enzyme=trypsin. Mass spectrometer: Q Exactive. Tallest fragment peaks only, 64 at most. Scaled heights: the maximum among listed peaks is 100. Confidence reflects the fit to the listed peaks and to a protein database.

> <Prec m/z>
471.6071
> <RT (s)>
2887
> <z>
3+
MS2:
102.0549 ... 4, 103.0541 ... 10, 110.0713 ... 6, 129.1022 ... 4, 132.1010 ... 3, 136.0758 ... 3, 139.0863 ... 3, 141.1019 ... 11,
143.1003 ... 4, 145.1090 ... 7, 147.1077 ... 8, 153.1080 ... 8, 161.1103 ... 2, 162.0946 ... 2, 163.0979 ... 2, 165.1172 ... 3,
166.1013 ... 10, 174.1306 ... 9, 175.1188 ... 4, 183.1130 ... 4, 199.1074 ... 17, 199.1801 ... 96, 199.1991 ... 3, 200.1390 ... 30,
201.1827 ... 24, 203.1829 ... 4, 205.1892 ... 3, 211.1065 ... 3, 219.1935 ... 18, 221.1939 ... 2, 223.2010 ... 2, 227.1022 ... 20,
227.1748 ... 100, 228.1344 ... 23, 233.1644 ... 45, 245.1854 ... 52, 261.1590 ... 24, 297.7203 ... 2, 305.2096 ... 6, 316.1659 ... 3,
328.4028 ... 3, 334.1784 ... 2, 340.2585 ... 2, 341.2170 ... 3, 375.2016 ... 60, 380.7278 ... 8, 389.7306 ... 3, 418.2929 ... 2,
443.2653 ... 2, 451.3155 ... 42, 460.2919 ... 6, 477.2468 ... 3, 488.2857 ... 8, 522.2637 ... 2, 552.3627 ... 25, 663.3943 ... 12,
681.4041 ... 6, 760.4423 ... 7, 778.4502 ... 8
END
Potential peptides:
- FINLFPETK(itraq8)	99%
Chemical formula: C61[13C]7H105N14[15N]O17; Theoretical neutral mass: 1411.8018 Da; Precursor neutral mass: 1411.799 Da; Residues the ladder does not order: F1-I2
Peak identities: 102.0549 immonium E, 233.1644 a2, 261.1590 b2, 305.2096 whole tag, 341.2170 internal INL, 375.2016 b3, 380.7278 y4-18(2+), 389.7306 y4(2+), 451.3155 y1, 460.2919 a4, 488.2857 b4, 552.3627 y2, 663.3943 y3-18, 681.4041 y3, 760.4423 y4-18, 778.4502 y4